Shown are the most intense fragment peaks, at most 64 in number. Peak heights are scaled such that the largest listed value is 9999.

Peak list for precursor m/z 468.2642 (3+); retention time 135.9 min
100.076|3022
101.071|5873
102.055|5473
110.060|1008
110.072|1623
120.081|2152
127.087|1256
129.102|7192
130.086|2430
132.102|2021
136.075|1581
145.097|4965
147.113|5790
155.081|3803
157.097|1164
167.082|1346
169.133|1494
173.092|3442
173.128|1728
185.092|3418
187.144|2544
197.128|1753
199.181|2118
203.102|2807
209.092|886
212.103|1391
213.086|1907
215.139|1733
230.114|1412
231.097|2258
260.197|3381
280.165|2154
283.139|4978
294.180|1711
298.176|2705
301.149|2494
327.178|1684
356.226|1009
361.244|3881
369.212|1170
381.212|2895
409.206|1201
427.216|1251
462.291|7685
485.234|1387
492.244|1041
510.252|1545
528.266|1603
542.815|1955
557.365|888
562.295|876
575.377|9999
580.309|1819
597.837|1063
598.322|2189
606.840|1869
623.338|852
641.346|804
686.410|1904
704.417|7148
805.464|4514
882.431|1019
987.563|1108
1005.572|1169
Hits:
1. ATQPSLTELTTLK (confidence 0.99)
Modifications: none
Formula: C61H107N15O22
Theoretical neutral mass: 1401.7715 Da
Explained intensity: 78%
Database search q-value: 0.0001
Neutral mass: 1401.771 Da
Annotated peaks: 101.071 [imm(Q)], 102.055 [imm(E)], 129.102 [y(1)-H2O], 130.086 [y(1)-NH3], 145.097 [a(2)], 147.113 [y(1)], 155.081 [b(2)-H2O], 157.097 [internal PS-CO], 167.082 [internal PS-H2O], 173.092 [b(2)], 185.092 [internal PS], 187.144 [internal LT-CO], 197.128 [internal LT-H2O], 203.102 [internal TT], 212.103 [internal TQ-H2O], 213.086 [internal TE-H2O], 215.139 [internal LT], 230.114 [internal TQ], 231.097 [internal TE], 260.197 [y(2)], 280.165 [internal PSL-H2O], 283.139 [b(3)-H2O], 298.176 [internal PSL], 301.149 [b(3)], 361.244 [y(3)], 462.291 [y(4)], 485.234 [b(5)], 528.266 [internal PSLTE], 542.815 [y(10)-H2O^2], 557.365 [y(5)-H2O], 575.377 [y(5)], 580.309 [b(6)-H2O], 598.322 [b(6)], 606.840 [y(11)-H2O^2], 641.346 [internal PSLTEL], 686.410 [y(6)-H2O], 704.417 [y(6)], 805.464 [y(7)], 987.563 [y(9)-H2O], 1005.572 [y(9)]

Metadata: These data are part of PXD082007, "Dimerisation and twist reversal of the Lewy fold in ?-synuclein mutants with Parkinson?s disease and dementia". Material from Homo sapiens was analysed. The sample: material: brain; extract: sarkosyl-insoluble fraction; method: label-free LC-MS/MS, Q Exactive Plus. The protein sample was treated with trypsin for digestion. The spectra were recorded with HCD fragmentation.